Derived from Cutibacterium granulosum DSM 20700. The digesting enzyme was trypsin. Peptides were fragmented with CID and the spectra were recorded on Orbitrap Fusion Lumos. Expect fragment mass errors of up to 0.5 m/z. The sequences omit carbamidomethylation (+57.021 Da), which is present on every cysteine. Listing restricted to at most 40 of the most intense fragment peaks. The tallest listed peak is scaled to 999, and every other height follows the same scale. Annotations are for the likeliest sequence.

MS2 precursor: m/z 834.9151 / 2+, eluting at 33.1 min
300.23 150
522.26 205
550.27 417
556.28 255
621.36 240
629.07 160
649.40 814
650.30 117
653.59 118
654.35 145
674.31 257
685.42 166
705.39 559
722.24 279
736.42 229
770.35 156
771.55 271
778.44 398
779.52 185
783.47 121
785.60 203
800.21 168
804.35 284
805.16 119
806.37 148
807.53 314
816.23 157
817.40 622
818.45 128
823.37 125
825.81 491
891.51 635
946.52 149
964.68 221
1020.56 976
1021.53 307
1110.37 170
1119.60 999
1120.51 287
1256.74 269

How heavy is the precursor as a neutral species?
The expression (m/z − 1.00728) × 2 evaluates to 1667.816 Da.

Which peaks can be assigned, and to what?
y6	705.39
y7 +V	804.35
y8 +S	891.51
y9 +E	1020.56
y10 +V	1119.60
y11 +H	1256.74
y11++	629.07
y12++ +L	685.42
b3 +LAD	300.23
b5 +LH	550.27
b6 +V	649.40
b7 +E	778.44
b9 +SV	964.68
b9-H2O	946.52
a6	621.36
prec-H2O++	825.81
b6 M+1	650.30
b7 M+1	779.52
y7 M+1	805.16
y9 M+1	1021.53
y10 M+1	1120.51

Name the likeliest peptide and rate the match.
LADLHVESVSQAEDR - very high, 99%

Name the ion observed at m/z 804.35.
The ion observed at m/z 804.35 is y7. It represents the last 7 residues (VSQAEDR), charge 1+.

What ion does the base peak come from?
The peak at m/z 1119.60 belongs to y10, i.e. the last 10 residues (VESVSQAEDR), charge 1+.